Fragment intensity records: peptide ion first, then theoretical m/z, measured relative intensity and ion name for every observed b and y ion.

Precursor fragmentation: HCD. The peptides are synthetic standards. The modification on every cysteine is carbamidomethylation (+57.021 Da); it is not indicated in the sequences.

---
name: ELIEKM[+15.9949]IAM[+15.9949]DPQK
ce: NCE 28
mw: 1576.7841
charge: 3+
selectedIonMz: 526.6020
mz: [147.11, 243.13, 275.17, 353.17, 372.22, 409.71, 483.23, 487.25, 547.27, 603.79, 611.79, 634.29, 668.34, 705.32, 724.88, 760.39, 818.41, 965.44]
i: [120, 390, 30, 60, 939, 20, 60, 230, 539, 40, 999, 839, 969, 639, 70, 20, 190, 190]
assignment: ["y1", "b2", "y2", "y6++", "y3", "y7++", "y8++", "y4", "y9++", "b10++", "y10++", "y5", "y11++", "y6", "y12++", "b6", "y7", "y8"]

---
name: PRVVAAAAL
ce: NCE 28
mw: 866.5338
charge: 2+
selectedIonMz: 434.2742
mz: [132.10, 203.14, 254.16, 262.17, 274.18, 297.69, 333.21, 368.73, 452.30, 523.34, 594.37, 665.41, 736.45]
i: [430, 300, 10, 20, 10, 100, 130, 10, 30, 80, 400, 999, 529]
assignment: ["y1", "y2", "b2", "b5++", "y3", "b6++", "b7++", "b8++", "b4", "b5", "b6", "b7", "b8"]

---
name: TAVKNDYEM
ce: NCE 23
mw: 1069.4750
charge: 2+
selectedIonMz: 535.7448
mz: [150.06, 173.09, 272.16, 279.10, 396.70, 442.16, 449.70, 461.22, 629.33, 792.39, 799.33, 898.40, 921.43, 969.43]
i: [859, 390, 100, 190, 70, 20, 20, 460, 130, 579, 210, 569, 999, 40]
assignment: ["y1", "b2", "b3", "y2", "b7++", "y3", "y7++", "b8++", "b6", "b7", "y6", "y7", "b8", "y8"]

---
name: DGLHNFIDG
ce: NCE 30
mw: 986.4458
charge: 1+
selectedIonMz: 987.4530
mz: [423.20, 537.24, 684.31, 702.32, 797.39, 872.43, 912.42]
i: [979, 939, 999, 210, 380, 70, 180]
assignment: ["b4", "b5", "b6", "y6", "b7", "y8", "b8"]

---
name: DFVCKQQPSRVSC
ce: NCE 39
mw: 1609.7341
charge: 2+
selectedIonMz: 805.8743
mz: [179.05, 263.10, 266.08, 353.17, 362.17, 365.15, 521.25, 522.20, 608.28, 623.80, 625.29, 705.33, 778.36, 833.39, 961.45, 1089.55, 1249.58, 1348.65]
i: [130, 999, 110, 10, 190, 20, 50, 20, 60, 10, 20, 739, 50, 190, 290, 180, 220, 40]
assignment: ["y1", "b2", "y2", "y6++", "b3", "y3", "y4", "b4", "y5", "b10++", "y10++", "y6", "b6", "y7", "y8", "y9", "y10", "y11"]